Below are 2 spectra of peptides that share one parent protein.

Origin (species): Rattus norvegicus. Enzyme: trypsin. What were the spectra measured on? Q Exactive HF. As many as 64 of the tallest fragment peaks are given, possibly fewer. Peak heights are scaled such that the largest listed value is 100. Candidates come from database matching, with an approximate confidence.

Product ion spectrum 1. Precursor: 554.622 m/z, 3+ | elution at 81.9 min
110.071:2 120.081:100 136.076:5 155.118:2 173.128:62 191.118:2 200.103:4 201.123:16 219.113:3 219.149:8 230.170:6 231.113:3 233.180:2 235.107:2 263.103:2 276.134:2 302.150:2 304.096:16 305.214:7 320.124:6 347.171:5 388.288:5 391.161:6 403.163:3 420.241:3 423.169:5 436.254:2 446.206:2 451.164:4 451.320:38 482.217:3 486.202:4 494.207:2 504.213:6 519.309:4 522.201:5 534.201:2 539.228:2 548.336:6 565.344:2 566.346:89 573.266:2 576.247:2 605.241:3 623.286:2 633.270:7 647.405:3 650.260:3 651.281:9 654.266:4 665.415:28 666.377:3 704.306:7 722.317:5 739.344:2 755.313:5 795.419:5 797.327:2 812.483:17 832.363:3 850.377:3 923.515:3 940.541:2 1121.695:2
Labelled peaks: y1 +K(+304.21) at 451.320, y2 +D at 566.346, y3 +V at 665.415, y4 +F at 812.483, y5 +Q at 940.541, b2 +TV at 201.123, b5 +MGD at 504.213, b6 +F at 651.281, b7 +A at 722.317, b8 +Q at 850.377, y2-H2O at 548.336, y3-H2O at 647.405, y5-NH3 at 923.515, b5-H2O at 486.202, b6-H2O at 633.270, b7-H2O at 704.306, b8-H2O at 832.363, a2 at 173.128, a6 at 623.286, int FA-CO at 191.118, int AQ at 200.103, int FA at 219.113, int DF-CO at 235.107, int DF at 263.103, int QF at 276.134, int MGD at 304.096, int GDF at 320.124, int FAQ at 347.171, int GDFA at 391.161, int VMGD at 403.163, int MGDF at 451.164, imm(F) at 120.081, tag ion at 305.214
Best candidate: TVMGDFAQFVDK(+304.21) [99%]

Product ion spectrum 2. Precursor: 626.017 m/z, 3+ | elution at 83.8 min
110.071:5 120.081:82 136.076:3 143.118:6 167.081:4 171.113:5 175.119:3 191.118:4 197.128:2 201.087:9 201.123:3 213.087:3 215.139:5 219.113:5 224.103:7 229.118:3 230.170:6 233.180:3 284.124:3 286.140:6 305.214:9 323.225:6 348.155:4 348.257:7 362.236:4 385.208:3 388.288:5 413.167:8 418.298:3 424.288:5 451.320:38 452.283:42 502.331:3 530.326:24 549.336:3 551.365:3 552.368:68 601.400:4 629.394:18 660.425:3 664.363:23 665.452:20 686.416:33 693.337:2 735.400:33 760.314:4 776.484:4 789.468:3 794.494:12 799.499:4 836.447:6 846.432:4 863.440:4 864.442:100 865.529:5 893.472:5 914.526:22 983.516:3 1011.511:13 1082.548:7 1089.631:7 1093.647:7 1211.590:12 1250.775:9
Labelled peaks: y1 +K(+304.21) at 451.320, y2 +T at 552.368, y3 +I at 665.452, y4 +E at 794.494, y5 +A at 865.529, b1 +(+304.21)-F at 452.283, b2 +P at 549.336, b3 +N(+0.98) at 664.363, b4 +A at 735.400, b5 +E at 864.442, b6 +F at 1011.511, b7 +A at 1082.548, b8 +E at 1211.590, y4-H2O at 776.484, b5-H2O at 846.432, a1 at 424.288, a5 at 836.447, a6 at 983.516, int FA-CO at 191.118, int IT-H2O at 197.128, int AE at 201.087, int PN(+0.98) at 213.087, int IT at 215.139, int FA at 219.113, int PN(+0.98)A at 284.124, int AEF at 348.155, int PN(+0.98)AE at 413.167, imm(F) at 120.081, tag ion at 305.214
Best candidate: (+304.21)-FPN(+0.98)AEFAEITK(+304.21) [99%]

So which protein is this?
Albumin (Alb, P02770).

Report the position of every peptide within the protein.
FPNAEFAEITK (247-257), TVMGDFAQFVDK (570-581).

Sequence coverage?
Covered: 23 of 608 residues = 4%.